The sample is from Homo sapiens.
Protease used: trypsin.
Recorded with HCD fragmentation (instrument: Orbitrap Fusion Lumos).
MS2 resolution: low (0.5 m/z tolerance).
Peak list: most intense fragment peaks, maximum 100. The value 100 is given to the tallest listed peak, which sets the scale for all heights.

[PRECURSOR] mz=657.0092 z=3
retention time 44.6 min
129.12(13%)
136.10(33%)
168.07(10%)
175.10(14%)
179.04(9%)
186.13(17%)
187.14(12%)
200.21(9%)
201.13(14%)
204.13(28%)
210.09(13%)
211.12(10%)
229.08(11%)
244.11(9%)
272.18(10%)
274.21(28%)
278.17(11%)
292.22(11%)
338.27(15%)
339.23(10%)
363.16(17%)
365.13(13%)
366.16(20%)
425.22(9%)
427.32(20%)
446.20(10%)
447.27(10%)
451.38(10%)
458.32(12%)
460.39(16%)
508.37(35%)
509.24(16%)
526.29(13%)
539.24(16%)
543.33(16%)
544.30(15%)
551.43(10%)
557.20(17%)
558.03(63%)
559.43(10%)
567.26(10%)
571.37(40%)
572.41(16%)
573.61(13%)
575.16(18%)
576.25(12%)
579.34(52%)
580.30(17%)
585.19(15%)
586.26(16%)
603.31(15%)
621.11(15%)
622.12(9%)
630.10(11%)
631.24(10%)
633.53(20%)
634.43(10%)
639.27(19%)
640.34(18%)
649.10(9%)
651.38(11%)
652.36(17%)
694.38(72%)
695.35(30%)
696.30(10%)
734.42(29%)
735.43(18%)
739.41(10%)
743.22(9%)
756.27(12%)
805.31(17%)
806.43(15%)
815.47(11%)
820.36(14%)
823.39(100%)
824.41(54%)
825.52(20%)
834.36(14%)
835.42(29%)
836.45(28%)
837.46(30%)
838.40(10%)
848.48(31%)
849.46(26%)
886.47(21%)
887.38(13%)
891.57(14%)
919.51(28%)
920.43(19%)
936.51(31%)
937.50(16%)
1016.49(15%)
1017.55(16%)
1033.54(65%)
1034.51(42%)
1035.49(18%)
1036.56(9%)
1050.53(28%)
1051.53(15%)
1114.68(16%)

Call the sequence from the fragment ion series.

With m/z 657.0092 and charge 3+, the precursor has a neutral mass of 1968.006 Da.

y series | from C-terminus | start H2O + H+ (19.018):
y1 175.10: +156.08 = R
y2 338.27: +163.17 = Y
y4 508.37: +170.10 = a gap, perhaps A + V, or G + L/I
y5 579.34: +70.97 = A
y6 694.38: +115.04 = D
y7 823.39: +129.01 = E
y8 936.51: +113.12 = L/I
y9 1050.53: +114.02 = N
Beyond the last y ion, up to the whole peptide (MH+): 918.48 = a gap that this step does not resolve

b ladder, starting at 1.007 for a proton, read from the N-terminus:
b2 244.11: +243.10 = a gap, perhaps D + K/Q, or E + N, or G + W, or R + S
b4 458.32: +214.21 = a gap, perhaps D + V, or L/I + T
b5 571.37: +113.05 = L/I
b6 734.42: +163.05 = Y
b7 848.48: +114.06 = N
b8 919.51: +71.03 = A
b9 1033.54: +114.03 = N

Together the steps give [243.10][214.21]LYNANLEDA[170.10]YR, with each open stretch written as its mass. Leu and Ile weigh the same, so both are written L.

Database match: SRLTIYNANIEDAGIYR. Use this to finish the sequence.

Gap 243.10 -> SR (243.133)
Gap 214.21 -> LT (214.132)
Gap 170.10 -> GI (170.106)
Whole peptide: calculated 1968.006 Da, measured 1968.006.

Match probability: 99%
Ions assigned:
136.10  immonium Y
175.10  y1
244.11  b2
338.27  y2
451.38  y3 or b8-H2O++
458.32  b4
508.37  y4
571.37  b5
572.41  b5 isotope
579.34  y5
580.30  y5 isotope
694.38  y6
695.35  y6 isotope
734.42  b6
823.39  y7
824.41  y7 isotope
848.48  b7
919.51  b8
920.43  b8 isotope
936.51  y8
937.50  y8 isotope
1033.54  b9
1034.51  b9 isotope
1050.53  y9
1051.53  y9 isotope